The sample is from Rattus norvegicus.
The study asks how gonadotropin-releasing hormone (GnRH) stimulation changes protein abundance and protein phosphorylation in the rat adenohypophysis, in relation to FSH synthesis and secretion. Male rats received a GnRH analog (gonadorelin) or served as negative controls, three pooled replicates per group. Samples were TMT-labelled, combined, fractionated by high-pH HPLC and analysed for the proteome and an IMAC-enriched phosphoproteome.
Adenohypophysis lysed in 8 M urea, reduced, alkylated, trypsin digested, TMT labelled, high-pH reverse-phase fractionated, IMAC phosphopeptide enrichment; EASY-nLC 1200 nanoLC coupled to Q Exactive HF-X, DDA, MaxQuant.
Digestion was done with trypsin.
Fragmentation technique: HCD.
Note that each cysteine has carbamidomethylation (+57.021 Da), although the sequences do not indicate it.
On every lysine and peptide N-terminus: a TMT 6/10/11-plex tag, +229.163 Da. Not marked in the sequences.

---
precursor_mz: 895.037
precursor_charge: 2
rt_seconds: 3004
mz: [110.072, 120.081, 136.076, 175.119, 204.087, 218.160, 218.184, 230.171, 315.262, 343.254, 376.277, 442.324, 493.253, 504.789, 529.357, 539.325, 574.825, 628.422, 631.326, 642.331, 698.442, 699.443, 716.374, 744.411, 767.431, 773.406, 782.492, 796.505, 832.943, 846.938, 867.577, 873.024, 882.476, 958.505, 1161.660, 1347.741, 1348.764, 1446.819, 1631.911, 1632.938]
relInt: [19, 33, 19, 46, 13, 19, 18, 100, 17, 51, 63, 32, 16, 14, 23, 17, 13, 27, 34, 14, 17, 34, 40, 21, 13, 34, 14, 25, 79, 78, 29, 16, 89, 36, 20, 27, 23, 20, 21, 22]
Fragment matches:
175.119 → y1 +R
1161.660 → y11
1347.741 → y13 +SV
1446.819 → y14 +V
343.254 → b1 +L
442.324 → b2 +V
529.357 → b3 +S
628.422 → b4 +V
315.262 → a1
230.171 → whole tag
Match: LVSVSALTLATETVR (80%)